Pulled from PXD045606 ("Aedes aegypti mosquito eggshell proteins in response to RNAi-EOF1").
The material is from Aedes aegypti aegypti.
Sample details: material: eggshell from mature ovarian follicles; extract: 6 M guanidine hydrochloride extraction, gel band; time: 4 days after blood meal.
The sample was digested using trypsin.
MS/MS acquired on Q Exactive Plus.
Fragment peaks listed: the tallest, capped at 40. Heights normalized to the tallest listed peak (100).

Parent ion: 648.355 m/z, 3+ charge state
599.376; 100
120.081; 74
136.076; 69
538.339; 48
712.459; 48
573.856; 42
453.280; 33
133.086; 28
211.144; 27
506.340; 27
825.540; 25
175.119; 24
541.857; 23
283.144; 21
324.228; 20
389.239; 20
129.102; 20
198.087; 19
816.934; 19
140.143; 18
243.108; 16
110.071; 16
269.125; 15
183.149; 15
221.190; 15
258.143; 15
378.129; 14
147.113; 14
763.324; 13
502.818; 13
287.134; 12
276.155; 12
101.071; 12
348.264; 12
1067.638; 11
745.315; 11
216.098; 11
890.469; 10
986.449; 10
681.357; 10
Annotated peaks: y1 (147.113); y2 (276.155); y3 (389.239); y5 (599.376); y6 (712.459); y7 (825.540); y9 (1067.638); b3 (216.098); b4 (287.134); b8 (763.324); y1-H2O (129.102); y2-H2O (258.143); b3-H2O (198.087); b4-H2O (269.125); b8-H2O (745.315); a2 (101.071); LP-CO internal (183.149); LP internal (211.144); NQ internal (243.108); LLP internal (324.228); DDF internal (378.129); F immonium (120.081)
Sequence: AGSAVDDFINQLLPLIEK (99%)
Mods: none
Share of listed intensity explained: 55%
Bonds covered: 10 of 17
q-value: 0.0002
Order not fixed by the main ion series: A1-S3, V5-F8, N10-Q11, P14-L15